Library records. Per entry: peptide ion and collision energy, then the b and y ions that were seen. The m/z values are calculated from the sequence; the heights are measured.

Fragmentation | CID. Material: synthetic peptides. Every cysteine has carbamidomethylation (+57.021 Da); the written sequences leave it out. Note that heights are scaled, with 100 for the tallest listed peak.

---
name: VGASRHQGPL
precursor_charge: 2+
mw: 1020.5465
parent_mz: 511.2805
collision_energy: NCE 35
mz_array: [608.326, 736.385, 433.236, 793.406, 461.746, 229.155, 445.733, 397.717, 414.235, 794.427, 286.176, 471.267, 368.696, 707.395, 551.294, 228.134, 354.201, 922.485, 157.097, 315.166]
intensity_array: [100, 86, 69, 65, 55, 49, 47, 36, 34, 33, 26, 21, 20, 15, 13, 7, 7, 7, 5, 3]
assignment: ["b6", "b7", "y8 2+", "b8", "y9 2+", "y2", "b9 2+", "y7 2+", "y4", "y7", "y3", "b5", "b7 2+", "y6", "y5", "b3", "y6 2+", "y9", "b2", "b4"]

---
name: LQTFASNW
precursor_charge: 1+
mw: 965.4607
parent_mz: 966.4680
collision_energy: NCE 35
mz_array: [725.325, 762.378, 561.303, 648.335, 624.278, 477.209, 490.266, 343.198, 406.172, 319.140, 853.384]
intensity_array: [100, 85, 46, 41, 39, 18, 10, 6, 6, 5, 4]
assignment: ["y6", "b7", "b5", "b6", "y5", "y4", "b4", "b3", "y3", "y2", "y7"]

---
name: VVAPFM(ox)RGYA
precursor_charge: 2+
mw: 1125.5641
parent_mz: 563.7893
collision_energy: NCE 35
mz_array: [464.721, 429.202, 857.397, 928.435, 519.266, 199.144, 270.181, 466.241, 514.302, 437.734, 661.338, 874.460, 253.118, 613.276, 760.345]
intensity_array: [100, 50, 43, 38, 36, 11, 10, 8, 7, 3, 3, 3, 2, 2, 2]
assignment: ["y8 2+", "y7 2+", "y7", "y8", "b9 2+", "b2", "b3", "y4", "b5", "b8 2+", "b6", "b8", "y2", "y5", "y6"]

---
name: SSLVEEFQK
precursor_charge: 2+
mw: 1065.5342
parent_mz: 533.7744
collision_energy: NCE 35
mz_array: [680.325, 779.393, 446.742, 387.224, 892.477, 288.155, 551.282, 920.436, 516.266, 422.240, 645.309, 175.071, 792.377, 275.171, 490.258]
intensity_array: [100, 81, 44, 39, 27, 24, 21, 21, 15, 10, 9, 5, 5, 4, 3]
assignment: ["y5", "y6", "y7 2+", "b4", "y7", "b3", "y4", "b8", "b5", "y3", "b6", "b2", "b7", "y2", "y8 2+"]

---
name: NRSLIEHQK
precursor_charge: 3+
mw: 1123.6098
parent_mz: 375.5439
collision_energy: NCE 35
mz_array: [357.201, 358.183, 471.267, 541.273, 412.230, 327.682, 425.730, 489.759, 147.113, 584.352, 275.171, 427.740, 206.619, 505.791, 136.079, 384.224, 179.595, 236.137, 271.151, 654.357, 292.679, 713.394, 850.453]
intensity_array: [100, 88, 75, 43, 19, 18, 12, 12, 10, 10, 8, 7, 6, 6, 5, 5, 4, 4, 4, 3, 2, 2, 1]
assignment: ["b6 2+", "b3", "b4", "y4", "y3", "y5 2+", "b7 2+", "b8 2+", "y1", "b5", "y2", "y7 2+", "y3 2+", "y8 2+", "b2 2+", "y6 2+", "b3 2+", "b4 2+", "b2", "y5", "b5 2+", "b6", "b7"]

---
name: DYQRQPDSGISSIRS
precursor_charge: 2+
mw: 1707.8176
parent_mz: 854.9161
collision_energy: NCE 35
mz_array: [806.437, 903.396, 724.344, 788.369, 1018.516, 563.257, 691.316, 549.299, 715.871, 719.405, 1146.575, 651.842]
intensity_array: [100, 71, 69, 29, 20, 11, 9, 6, 6, 6, 6, 3]
assignment: ["y8", "b7", "b13 2+", "b6", "y10", "b4", "b5", "y5", "y13 2+", "y7", "y11", "y12 2+"]